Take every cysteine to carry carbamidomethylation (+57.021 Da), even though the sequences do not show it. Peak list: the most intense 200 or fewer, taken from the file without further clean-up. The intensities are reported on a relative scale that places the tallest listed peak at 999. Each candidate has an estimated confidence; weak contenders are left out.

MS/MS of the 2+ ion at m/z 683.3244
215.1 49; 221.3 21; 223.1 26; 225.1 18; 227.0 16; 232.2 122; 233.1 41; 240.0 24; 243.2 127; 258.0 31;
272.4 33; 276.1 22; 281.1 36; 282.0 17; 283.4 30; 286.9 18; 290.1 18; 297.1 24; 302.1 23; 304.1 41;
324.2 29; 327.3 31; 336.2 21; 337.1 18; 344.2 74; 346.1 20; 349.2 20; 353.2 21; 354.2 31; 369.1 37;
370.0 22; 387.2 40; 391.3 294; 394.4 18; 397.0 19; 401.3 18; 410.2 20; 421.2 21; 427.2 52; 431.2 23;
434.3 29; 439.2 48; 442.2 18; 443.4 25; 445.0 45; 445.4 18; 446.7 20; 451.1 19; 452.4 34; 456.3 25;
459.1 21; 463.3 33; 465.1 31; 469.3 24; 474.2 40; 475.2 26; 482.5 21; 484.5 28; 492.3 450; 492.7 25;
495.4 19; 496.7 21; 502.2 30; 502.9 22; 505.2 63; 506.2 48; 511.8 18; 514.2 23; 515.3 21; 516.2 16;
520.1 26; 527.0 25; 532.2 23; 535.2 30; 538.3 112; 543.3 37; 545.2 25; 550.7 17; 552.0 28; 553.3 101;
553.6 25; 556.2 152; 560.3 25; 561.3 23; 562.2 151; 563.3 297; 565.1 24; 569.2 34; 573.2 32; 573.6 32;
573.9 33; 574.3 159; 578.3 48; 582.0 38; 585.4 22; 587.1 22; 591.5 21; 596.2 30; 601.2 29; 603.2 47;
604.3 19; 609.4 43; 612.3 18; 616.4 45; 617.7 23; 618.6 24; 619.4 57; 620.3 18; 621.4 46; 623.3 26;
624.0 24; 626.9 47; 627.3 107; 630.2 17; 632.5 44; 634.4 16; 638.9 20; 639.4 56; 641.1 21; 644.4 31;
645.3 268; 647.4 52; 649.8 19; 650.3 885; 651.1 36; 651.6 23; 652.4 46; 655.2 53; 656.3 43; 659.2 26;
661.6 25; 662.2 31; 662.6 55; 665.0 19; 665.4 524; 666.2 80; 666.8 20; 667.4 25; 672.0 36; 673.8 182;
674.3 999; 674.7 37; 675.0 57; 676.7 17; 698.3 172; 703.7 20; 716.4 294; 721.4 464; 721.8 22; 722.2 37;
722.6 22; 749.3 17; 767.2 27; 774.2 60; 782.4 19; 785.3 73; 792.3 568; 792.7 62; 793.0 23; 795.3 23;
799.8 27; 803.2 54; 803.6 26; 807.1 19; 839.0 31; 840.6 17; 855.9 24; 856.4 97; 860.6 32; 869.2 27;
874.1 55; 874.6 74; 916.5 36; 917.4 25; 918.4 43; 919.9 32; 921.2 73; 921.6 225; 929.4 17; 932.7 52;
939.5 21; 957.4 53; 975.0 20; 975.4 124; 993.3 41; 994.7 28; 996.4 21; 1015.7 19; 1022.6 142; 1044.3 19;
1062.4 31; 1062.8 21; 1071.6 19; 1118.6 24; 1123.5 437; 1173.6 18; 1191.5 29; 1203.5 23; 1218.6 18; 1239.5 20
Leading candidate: LETTEAASATSER (very strong, 99%)
Modifications: none
Calculated mass: 1364.6420 Da
Error: -5.6 ppm
Bonds covered: 11 of 12
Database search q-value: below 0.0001
Protein match: K Homology domain-containing protein (AB1Y20_000728, A0AB34K9X7)
Position in protein: 193-205
Organism: Prymnesium parvum
Measured neutral mass: 1364.634 Da
Order not shown by the fragments: L1-E2
Peak annotations: 243.2 b2 | 304.1 y2 | 344.2 b3 | 391.3 y3 | 427.2 b4-H2O | 492.3 y4 | 553.3 y11-H2O++ | 556.2 b5-H2O | 562.2 y11++ | 563.3 y5 | 574.3 b5 | 627.3 b6-H2O | 645.3 b6 | 650.3 y6 | 674.3 p-H2O++ | 698.3 b7-H2O | 716.4 b7 | 721.4 y7 | 785.3 b8-H2O | 792.3 y8 | 856.4 b9-H2O | 921.6 y9 | 957.4 b10-H2O | 975.4 b10 | 1022.6 y10 | 1062.4 b11 | 1123.5 y11 | 1191.5 b12

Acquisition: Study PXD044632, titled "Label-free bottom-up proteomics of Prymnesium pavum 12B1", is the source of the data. Species: Prymnesium parvum. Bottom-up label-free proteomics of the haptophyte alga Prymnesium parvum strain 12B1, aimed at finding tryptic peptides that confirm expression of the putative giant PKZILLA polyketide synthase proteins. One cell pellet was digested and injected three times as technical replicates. Recorded for this sample: strain: 12B1; material: lyophilized cell pellet; extract: tryptic peptides (urea/SDS lysate). The peptides result from digestion with trypsin. Fragmentation was carried out by CID, with Orbitrap Fusion as the instrument. Fragment tolerance: 0.5 m/z.